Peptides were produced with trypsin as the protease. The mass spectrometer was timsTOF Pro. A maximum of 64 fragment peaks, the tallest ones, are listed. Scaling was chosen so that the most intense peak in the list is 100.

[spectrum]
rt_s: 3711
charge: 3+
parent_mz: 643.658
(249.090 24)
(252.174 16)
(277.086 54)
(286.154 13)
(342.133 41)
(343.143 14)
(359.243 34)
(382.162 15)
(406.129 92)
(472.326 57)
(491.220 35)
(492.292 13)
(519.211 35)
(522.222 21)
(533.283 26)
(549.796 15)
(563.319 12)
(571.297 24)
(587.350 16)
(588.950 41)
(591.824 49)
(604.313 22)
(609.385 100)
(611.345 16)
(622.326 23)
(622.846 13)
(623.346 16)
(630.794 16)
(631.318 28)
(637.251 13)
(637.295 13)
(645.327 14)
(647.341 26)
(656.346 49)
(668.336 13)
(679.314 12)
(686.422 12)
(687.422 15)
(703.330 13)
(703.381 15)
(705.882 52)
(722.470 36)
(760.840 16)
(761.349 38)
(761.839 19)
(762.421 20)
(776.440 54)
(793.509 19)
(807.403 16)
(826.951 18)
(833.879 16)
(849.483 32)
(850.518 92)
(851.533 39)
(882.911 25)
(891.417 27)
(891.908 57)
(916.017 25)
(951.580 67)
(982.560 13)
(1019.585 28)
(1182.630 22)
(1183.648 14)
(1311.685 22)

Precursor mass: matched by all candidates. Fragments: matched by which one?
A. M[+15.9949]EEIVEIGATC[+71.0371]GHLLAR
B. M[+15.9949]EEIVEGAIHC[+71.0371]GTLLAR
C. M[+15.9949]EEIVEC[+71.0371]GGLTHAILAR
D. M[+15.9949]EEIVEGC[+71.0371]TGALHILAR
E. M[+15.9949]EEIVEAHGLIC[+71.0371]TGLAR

Answer: D, M[+15.9949]EEIVEGC[+71.0371]TGALHILAR.

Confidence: 99%
What each peak is:
mz,ion
249.09,a2
277.09,b2
342.13,b3-CH4SO
359.24,y3
406.13,b3
472.33,y4
491.22,a4
519.21,b4
563.32,y10^2
591.82,y11^2
609.39,y5
622.33,p-CH4SO^3
647.34,y12-H2O^2
656.35,y12^2
705.88,y13^2
722.47,y6
762.42,y14^2
793.51,y7
826.95,y15^2
850.52,y8
951.58,y9
1182.63,y11
1311.69,y12